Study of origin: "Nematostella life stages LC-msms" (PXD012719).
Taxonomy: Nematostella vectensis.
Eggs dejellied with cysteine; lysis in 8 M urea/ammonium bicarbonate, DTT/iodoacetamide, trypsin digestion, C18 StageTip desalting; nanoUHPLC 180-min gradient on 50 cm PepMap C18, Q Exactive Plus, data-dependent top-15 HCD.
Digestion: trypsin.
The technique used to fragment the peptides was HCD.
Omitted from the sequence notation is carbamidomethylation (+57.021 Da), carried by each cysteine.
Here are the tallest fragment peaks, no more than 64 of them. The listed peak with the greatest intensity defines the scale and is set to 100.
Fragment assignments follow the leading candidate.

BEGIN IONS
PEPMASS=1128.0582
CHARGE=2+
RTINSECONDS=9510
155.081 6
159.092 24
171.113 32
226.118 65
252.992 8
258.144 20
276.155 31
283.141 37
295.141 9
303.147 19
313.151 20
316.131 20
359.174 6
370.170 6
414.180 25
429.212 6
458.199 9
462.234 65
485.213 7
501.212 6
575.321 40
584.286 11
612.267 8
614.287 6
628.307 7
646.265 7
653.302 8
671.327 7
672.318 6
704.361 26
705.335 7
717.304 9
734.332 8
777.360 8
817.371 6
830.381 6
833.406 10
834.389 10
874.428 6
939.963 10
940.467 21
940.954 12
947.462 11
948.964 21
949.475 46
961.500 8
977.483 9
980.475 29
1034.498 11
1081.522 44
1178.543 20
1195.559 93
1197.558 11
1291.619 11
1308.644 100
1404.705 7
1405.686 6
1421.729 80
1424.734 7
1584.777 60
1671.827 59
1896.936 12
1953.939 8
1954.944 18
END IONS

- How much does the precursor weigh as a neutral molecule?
  By the relation M = (m/z − 1.00728) × 2, M is 2254.102 Da.

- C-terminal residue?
  That is lysine (K).

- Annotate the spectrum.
  int. GP = 155.081; Imm-W = 159.092; b2 = 171.113; int. PQ = 226.118; y2-H2O = 258.144; y2 = 276.155; int. GPQ = 283.141; int. PQS-H2O = 295.141; int. PQS = 313.151; int. WE = 316.131; b4 = 359.174; int. GPQS = 370.170; int. MGPQ = 414.180; int. ELW = 429.212; y3 = 462.234; y4 = 575.321; b6 = 584.286; b7-H2O = 653.302; b7 = 671.327; y5 = 704.361; y6 = 833.406; b8 = 834.389; y15-H2O++ = 939.963; y15-NH3++ = 940.467; b9 = 947.462; y15++ = 948.964; y16++ = 977.483; y7 = 980.475; y17-NH3++ = 1034.498; y8 = 1081.522; y9-NH3 = 1178.543; y9 = 1195.559; y10-NH3 = 1291.619; y10 = 1308.644; b13-H2O = 1404.705; b13-NH3 = 1405.686; y11 = 1421.729; y12 = 1584.777; y13 = 1671.827; y15 = 1896.936; y16 = 1953.939

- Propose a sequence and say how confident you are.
  AVMGPQSYLLNTFEELWEK 0.99

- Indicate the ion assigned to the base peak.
  The peak at m/z 1308.644 belongs to y10, i.e. the last 10 residues (LNTFEELWEK), charge 1+.